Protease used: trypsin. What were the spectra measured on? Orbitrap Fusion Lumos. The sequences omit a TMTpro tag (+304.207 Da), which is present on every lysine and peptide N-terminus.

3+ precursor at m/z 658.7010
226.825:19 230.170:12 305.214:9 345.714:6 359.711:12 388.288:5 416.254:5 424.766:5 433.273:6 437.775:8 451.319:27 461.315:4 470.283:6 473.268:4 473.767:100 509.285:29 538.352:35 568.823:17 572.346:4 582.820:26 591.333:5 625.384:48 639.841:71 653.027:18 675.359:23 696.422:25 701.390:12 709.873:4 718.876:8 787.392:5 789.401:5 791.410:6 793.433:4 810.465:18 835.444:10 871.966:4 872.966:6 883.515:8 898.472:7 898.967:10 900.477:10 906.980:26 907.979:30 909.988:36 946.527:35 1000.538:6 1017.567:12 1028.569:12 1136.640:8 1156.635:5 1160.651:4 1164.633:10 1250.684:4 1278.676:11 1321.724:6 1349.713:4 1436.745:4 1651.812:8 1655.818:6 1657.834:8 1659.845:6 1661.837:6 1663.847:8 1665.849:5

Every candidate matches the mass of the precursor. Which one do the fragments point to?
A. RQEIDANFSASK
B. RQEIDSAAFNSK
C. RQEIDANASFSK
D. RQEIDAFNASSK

D

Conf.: 99%
Explained peaks: b5²⁺ 473.767; b8²⁺ 639.841; y3 625.384; y2 538.352; b5 946.527; b6²⁺ 509.285; y1 451.319; b7²⁺ 582.820; y4 696.422; b9²⁺ 675.359; y5 810.465; prec-NH3³⁺ 653.027; b3²⁺ 359.711; y7 1028.569; b3-NH3 701.390; b6 1017.567; b8 1278.676; b7 1164.633; cleaved tag 305.214; b10²⁺ 718.876; a7 1136.640; b6-NH3 1000.538; a9 1321.724; b4²⁺ 416.254; b1 461.315; b2-NH3 572.346; b9 1349.713; b10 1436.745; b10-H2O²⁺ 709.873; y5-NH3 793.433; a8 1250.684